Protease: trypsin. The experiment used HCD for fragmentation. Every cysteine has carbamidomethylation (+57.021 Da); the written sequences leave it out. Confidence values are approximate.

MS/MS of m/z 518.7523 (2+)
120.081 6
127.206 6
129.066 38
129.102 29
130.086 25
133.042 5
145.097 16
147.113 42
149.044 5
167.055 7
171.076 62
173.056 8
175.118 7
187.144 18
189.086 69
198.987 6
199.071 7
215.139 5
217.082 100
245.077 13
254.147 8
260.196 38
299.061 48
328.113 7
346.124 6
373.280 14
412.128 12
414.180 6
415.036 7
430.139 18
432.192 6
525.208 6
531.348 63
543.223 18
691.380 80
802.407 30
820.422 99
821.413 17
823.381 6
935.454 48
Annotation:
147.11 → y1
260.20 → y2
373.28 → y3
531.35 → y5
691.38 → y6
820.42 → y7
935.45 → y8
217.08 → b2
346.12 → b3
129.10 → y1-H2O
130.09 → y1-NH3
802.41 → y7-H2O
199.07 → b2-H2O
328.11 → b3-H2O
189.09 → a2
187.14 → TI-CO internal
215.14 → TI internal
245.08 → DE internal
432.19 → CGTI internal
133.04 → Imm-C(cam)
Leading candidate: TDECGTILK (prob. 0.99)
Molecular formula: C42H73N11O17S
Theoretical neutral mass: 1035.4907 Da
Mass error: -0.6 ppm
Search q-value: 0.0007
Order not shown by the fragments: G5-T6